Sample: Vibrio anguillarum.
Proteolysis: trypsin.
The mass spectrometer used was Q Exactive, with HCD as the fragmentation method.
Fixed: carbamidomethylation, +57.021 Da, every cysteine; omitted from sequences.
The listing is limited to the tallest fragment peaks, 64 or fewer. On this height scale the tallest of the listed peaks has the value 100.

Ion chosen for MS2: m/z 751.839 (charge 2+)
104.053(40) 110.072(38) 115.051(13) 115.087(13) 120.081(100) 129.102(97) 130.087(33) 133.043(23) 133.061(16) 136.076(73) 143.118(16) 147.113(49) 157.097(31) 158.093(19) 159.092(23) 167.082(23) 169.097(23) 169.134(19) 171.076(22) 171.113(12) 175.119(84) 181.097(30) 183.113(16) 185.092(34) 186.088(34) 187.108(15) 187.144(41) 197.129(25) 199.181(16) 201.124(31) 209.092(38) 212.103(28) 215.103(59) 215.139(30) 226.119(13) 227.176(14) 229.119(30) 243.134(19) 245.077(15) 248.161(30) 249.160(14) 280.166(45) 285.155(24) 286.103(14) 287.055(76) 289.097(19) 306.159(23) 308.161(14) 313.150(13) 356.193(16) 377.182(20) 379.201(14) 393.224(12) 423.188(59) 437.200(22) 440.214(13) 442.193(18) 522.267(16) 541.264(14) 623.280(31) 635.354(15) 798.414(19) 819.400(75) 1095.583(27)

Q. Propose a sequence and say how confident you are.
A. [-17.0265]-QPVDCTPVWMMR
Probability correct: 99%
Could also be: -

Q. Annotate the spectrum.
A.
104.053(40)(imm M) 110.072(38)(?) 115.051(13)(?) 115.087(13)(?) 120.081(100)(?) 129.102(97)(?) 130.087(33)(?) 133.043(23)(imm C(cam)) 133.061(16)(?) 136.076(73)(?) 143.118(16)(?) 147.113(49)(?) 157.097(31)(?) 158.093(19)(y1-NH3) 159.092(23)(imm W) 167.082(23)(?) 169.097(23)(?) 169.134(19)(?) 171.076(22)(?) 171.113(12)(?) 175.119(84)(y1) 181.097(30)(a2) 183.113(16)(?) 185.092(34)(?) 186.088(34)(?) 187.108(15)(?) 187.144(41)(?) 197.129(25)(?) 199.181(16)(?) 201.124(31)(?) 209.092(38)(b2) 212.103(28)(?) 215.103(59)(?) 215.139(30)(?) 226.119(13)(?) 227.176(14)(?) 229.119(30)(?) 243.134(19)(?) 245.077(15)(?) 248.161(30)(?) 249.160(14)(?) 280.166(45)(a3) 285.155(24)(?) 286.103(14)(?) 287.055(76)(?) 289.097(19)(?) 306.159(23)(y2) 308.161(14)(b3) 313.150(13)(?) 356.193(16)(?) 377.182(20)(?) 379.201(14)(?) 393.224(12)(?) 423.188(59)(b4) 437.200(22)(y3) 440.214(13)(?) 442.193(18)(?) 522.267(16)(?) 541.264(14)(?) 623.280(31)(y4) 635.354(15)(?) 798.414(19)(?) 819.400(75)(y6) 1095.583(27)(?)

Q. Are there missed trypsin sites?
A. Missed cleavages: none.

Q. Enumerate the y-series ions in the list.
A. y1, y2, y3, y4 and y6.

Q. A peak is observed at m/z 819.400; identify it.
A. You are looking at y6 at m/z 819.400, which corresponds to the last 6 residues (PVWMMR), charge 1+.